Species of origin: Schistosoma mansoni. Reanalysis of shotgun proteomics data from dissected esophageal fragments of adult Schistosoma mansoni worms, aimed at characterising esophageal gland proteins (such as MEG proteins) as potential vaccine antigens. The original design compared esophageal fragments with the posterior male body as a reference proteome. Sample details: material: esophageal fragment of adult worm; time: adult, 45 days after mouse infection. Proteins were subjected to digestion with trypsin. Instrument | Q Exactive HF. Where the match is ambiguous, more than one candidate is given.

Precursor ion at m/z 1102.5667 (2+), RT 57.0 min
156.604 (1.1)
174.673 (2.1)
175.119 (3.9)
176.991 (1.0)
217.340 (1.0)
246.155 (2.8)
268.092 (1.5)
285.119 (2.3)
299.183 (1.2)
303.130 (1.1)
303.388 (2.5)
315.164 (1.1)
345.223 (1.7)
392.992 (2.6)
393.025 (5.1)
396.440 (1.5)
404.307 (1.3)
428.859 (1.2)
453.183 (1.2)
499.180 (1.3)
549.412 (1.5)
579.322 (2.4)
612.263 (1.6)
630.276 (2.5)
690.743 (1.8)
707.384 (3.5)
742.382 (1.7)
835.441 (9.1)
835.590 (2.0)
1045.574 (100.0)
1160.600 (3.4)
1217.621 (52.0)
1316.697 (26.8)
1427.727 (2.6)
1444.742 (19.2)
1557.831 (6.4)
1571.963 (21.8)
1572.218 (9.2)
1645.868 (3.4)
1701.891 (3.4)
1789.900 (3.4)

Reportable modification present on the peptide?
Modifications to report: none.

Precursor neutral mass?
M = (m/z − 1.00728) × 2 = 2203.119 Da.

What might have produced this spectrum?
ISNTSGSLQVGDPIQQSFVAR
Conf.: firm
Close rivals: -

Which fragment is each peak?
y(1)	175.119
y(2)	246.155
y(3)	345.223
y(5)	579.322
y(6)	707.384
y(7)	835.441
y(9)	1045.574
y(10)	1160.600
y(11)	1217.621
y(12)	1316.697
y(13)	1444.742
y(14)	1557.831
y(16)	1701.891
b(3)	315.164
y(13)-NH3	1427.727
b(7)-NH3	630.276
internal-SNT-H2O	285.119
internal-SNT	303.130

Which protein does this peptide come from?
ATP synthase-coupling factor 6, mitochondrial (A0A3Q0KUT8), residues 24 to 44.

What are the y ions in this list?
y1, y2, y3, y5, y6, y7, y9, y10, y11, y12, y13, y14 and y16.

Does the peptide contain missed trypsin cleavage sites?
Count: 0.